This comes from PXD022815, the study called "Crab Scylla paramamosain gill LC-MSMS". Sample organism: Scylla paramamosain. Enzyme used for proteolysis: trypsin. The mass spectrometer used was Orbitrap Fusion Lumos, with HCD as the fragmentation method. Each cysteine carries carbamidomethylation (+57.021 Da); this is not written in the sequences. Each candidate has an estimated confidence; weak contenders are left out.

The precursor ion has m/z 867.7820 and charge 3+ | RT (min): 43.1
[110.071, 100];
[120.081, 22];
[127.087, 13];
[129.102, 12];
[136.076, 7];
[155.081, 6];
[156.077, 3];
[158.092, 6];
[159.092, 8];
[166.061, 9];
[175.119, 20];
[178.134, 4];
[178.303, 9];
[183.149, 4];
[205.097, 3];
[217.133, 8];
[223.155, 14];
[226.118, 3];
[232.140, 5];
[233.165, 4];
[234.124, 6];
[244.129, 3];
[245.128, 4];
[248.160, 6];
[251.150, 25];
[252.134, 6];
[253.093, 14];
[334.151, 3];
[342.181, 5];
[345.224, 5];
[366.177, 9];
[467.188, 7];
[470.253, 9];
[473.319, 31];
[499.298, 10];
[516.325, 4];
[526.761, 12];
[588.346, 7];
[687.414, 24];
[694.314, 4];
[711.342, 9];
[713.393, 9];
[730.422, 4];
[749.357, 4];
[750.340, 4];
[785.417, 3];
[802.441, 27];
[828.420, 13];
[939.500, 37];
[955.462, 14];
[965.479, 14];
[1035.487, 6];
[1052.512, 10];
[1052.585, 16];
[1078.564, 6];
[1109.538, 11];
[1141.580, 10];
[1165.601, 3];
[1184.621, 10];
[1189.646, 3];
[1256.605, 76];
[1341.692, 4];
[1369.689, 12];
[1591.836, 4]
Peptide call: none found